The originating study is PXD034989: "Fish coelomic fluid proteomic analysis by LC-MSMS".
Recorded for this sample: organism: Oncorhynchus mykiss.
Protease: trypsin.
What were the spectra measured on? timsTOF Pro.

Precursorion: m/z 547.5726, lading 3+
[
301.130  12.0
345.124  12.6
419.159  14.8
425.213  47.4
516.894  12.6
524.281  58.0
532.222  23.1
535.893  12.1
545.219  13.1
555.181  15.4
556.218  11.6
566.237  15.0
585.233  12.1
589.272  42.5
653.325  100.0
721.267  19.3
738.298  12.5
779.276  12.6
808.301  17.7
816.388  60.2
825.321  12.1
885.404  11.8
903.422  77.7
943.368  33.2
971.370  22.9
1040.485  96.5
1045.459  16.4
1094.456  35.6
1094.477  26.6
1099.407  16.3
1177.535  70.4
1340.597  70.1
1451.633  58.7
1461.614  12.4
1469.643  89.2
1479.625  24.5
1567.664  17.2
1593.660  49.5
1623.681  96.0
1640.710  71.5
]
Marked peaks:
425.213 → y3 +SYR
524.281 → y4 +V
653.325 → y5 +E
816.388 → y6 +Y
903.422 → y7 +S
1040.485 → y8 +H
1177.535 → y9 +H
589.272 → y9^2
1340.597 → y10 +Y
1469.643 → y11 +E
738.298 → b6
825.321 → b7 +S
885.404 → y7-18
1451.633 → y11-18
721.267 → b6-17
808.301 → b7-17
971.370 → b8-17
1640.710 → prec
301.130 → int YH
Suggested sequence: GNEYHHSYEVSYR (99%)
Mods: none; Elemental formula: C72H97N21O24; Calculated monoisotopic mass: 1639.7015 Da; Precursor mass error: -3.4 ppm; Explained intensity: 66%; Cleavages seen: 9 of 12; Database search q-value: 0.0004; Source protein: Alpha-2-macroglobulin-like (LOC118936592, A0A8C7WD40); Location: 706-718